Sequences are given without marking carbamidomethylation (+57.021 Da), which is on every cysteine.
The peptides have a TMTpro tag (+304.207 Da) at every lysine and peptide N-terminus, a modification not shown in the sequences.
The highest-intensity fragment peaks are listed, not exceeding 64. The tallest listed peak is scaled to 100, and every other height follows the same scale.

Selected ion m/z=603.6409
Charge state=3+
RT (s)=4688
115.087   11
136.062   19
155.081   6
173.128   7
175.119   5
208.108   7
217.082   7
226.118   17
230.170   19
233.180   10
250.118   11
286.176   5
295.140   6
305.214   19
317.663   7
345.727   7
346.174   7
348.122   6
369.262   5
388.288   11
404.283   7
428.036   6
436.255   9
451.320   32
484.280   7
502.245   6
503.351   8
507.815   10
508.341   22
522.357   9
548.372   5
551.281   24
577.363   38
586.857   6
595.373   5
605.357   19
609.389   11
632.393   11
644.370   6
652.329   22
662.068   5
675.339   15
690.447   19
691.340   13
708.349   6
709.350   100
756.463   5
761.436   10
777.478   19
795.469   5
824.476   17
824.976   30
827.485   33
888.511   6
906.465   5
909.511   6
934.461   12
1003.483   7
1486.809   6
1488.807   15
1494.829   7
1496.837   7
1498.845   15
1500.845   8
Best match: MDTGPQSLS(ph)GK
Probability correct: 0.95
Competing matches: none
PTMs: phosphorylation on S9
Molecular formula: C61[13C]14H128N15[15N]4O27PS
Monoisotopic mass: 1807.9036 Da
Bonds covered: 8 of 10
Measured neutral mass: 1807.901 Da
Fragment matches: 709.350 = b(4), 577.363 = y(3)-H3PO4, 451.320 = y(1), 551.281 = b(2), 508.341 = y(2), 652.329 = b(3), 690.447 = y(4)-H3PO4, 305.214 = cleaved tag, 777.478 = y(5)-H3PO4, 226.118 = int. PQ, 675.339 = y(3), 691.340 = b(4)-H2O, 934.461 = b(6), 436.255 = b(1), 345.727 = y(4)-H3PO4²⁺, 217.082 = int. DT, 1003.483 = b(7)-H2O, 155.081 = int. GP, 906.465 = a(6)

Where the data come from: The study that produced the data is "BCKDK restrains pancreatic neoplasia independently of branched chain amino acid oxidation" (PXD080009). Derived from Mus musculus. The sample: material: pancreas tissue; extract: phosphopeptide enrichment (Fe-NTA). The peptides result from digestion with trypsin. Spectra from Orbitrap Fusion Lumos, fragmentation method HCD.